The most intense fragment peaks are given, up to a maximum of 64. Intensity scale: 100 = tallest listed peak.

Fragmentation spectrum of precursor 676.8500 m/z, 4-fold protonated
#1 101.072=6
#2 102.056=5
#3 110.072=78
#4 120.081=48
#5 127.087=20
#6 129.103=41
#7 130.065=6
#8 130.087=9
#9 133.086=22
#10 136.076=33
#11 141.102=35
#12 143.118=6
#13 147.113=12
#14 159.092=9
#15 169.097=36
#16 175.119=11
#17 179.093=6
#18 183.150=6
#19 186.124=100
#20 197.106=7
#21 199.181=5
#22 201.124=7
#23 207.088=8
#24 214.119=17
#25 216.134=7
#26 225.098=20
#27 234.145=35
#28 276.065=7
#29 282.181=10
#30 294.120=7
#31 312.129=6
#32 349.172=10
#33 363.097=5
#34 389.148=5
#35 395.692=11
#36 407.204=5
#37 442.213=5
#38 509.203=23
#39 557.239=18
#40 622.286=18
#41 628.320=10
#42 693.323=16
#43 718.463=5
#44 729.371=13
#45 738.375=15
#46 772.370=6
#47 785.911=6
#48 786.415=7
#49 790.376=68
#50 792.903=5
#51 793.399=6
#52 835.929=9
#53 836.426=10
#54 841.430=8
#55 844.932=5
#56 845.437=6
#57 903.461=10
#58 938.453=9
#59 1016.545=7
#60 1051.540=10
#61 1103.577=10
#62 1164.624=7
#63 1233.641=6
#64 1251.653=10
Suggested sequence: NVGWRLDYFLLSHSLLPALC(+57.02)DSK
Posterior probability: 0.90
Mass error: -4.9 ppm | Bond coverage: 12 of 22 | Protein match: DNA repair nuclease/redox regulator APEX1 (APEX1, P27695) | Protein positions: 277-299
Peak labels: 147.113 is y1; 234.145 is y2; 349.172 is y3; 509.203 is y4; 622.286 is y5; 693.323 is y6; 790.376 is y7; 395.692 is y7++; 903.461 is y8; 1016.545 is y9; 1103.577 is y10; 214.119 is b2; 841.430 is b7; 844.932 is b14++; 129.103 is y1-H2O; 130.087 is y1-NH3; 216.134 is y2-H2O; 772.370 is y7-H2O; 792.903 is b13-NH3++; 835.929 is b14-H2O++; 186.124 is a2; 141.102 is internal-PA-CO; 169.097 is internal-PA; 201.124 is internal-LS; 207.088 is internal-SH-H2O; 225.098 is internal-SH; 276.065 is internal-C(+57.02)D; 282.181 is internal-LPA; 294.120 is internal-SHS-H2O; 312.129 is internal-SHS; 363.097 is internal-C(+57.02)DS; 389.148 is internal-LC(+57.02)D; 442.213 is internal-PALC(+57.02); 557.239 is internal-PALC(+57.02)D; 110.072 is H immonium; 120.081 is F immonium; 136.076 is Y immonium; 159.092 is W immonium; 793.399 is b13-NH3++ 13C; 836.426 is b14-H2O++ 13C; 845.437 is b14++ 13C

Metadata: organism=Homo sapiens. The sample: material: peripheral blood mononuclear cells; treatment: untreated control; extract: nuclear proteins; method: Q Exactive LC-MS/MS. The proteins had been digested by trypsin. Precursors were fragmented using HCD.